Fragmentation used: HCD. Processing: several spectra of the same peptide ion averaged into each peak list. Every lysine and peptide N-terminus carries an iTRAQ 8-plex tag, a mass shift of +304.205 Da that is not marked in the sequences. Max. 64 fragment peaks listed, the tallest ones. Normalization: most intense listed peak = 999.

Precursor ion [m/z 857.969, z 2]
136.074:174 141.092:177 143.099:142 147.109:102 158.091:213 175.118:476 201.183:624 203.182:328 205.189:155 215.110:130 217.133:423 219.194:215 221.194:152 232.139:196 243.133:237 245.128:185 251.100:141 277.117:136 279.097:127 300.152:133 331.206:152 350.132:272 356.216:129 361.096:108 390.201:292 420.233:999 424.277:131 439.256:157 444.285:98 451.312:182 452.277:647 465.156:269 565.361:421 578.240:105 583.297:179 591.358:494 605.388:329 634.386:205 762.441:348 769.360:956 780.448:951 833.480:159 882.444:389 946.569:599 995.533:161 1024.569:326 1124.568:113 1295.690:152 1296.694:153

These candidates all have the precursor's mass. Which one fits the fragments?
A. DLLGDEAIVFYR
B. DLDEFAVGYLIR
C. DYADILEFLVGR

Candidate C. How many b and y ions match? 3 for A, 4 for B and 14 for C.

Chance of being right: 0.99
Peak assignments:
136.07: Imm-Y
158.09: y1-17
175.12: y1
215.11: y2-17
232.14: y2
243.13: internal-LE
277.12: internal-EF
300.15: internal-ADI
331.21: y3
350.13: internal-YAD
356.22: internal-ILE
390.20: internal-LEF
420.23: b1
444.29: y4
583.30: b2
591.36: y5
769.36: b4
833.48: y7
882.44: b5
946.57: y8
995.53: b6
1124.57: b7
1295.69: y11
1296.69: y11+i